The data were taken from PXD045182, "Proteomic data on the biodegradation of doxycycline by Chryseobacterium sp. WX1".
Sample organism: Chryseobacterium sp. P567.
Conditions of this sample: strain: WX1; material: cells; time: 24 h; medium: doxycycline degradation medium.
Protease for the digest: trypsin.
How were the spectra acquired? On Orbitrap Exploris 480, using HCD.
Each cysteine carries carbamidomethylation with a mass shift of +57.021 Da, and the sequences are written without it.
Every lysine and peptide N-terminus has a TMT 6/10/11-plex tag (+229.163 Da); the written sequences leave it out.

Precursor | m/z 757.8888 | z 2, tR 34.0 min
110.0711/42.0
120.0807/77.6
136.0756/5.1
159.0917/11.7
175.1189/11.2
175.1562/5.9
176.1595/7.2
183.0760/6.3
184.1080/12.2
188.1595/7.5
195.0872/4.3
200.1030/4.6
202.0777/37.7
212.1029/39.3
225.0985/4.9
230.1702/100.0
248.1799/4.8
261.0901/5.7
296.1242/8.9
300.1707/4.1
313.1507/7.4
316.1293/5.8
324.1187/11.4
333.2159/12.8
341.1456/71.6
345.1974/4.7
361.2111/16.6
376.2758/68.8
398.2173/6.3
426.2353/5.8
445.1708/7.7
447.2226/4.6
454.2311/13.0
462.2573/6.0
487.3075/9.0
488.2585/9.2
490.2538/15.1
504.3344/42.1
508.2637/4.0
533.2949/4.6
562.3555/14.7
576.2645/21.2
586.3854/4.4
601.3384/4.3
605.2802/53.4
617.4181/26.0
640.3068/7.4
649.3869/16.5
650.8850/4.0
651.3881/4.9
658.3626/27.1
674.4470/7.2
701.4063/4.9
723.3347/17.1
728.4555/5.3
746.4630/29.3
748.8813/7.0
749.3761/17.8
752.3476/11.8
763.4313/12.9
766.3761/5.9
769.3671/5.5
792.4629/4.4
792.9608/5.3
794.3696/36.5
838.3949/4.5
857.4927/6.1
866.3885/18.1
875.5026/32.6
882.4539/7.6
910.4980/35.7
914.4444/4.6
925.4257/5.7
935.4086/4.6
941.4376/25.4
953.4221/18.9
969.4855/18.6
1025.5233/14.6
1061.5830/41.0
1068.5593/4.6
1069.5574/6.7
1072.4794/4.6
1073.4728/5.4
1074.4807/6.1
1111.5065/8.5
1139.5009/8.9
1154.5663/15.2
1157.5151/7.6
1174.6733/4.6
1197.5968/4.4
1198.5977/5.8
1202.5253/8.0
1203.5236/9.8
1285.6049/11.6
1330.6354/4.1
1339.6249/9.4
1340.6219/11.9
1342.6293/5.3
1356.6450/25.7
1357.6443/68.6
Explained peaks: 120.0807 [F immonium], 159.0917 [W immonium], 230.1702 [intact tag], 333.2159 [a1], 361.2111 [b1], 376.2758 [y1], 462.2573 [a2], 490.2538 [b2], 562.3555 [y2], 605.2802 [b3], 649.3869 [y3], 748.8813 [precursor-H2O(2+)], 749.3761 [precursor-NH3(2+)], 752.3476 [b4], 763.4313 [y4], 838.3949 [a5], 866.3885 [b5], 910.4980 [y5], 925.4257 [a6], 935.4086 [b6-H2O], 953.4221 [b6], 1025.5233 [y6], 1111.5065 [a7], 1139.5009 [b7], 1154.5663 [y7]
Interpretation: MEDFNSWK
P(correct): 99%
Modifications: only the fixed ones | Elemental formula: C63[13C]8H105N13[15N]2O19S | Mass error: -0.7 ppm | Share of listed intensity explained: 37% | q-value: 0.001 | Observed mass: 1513.763 Da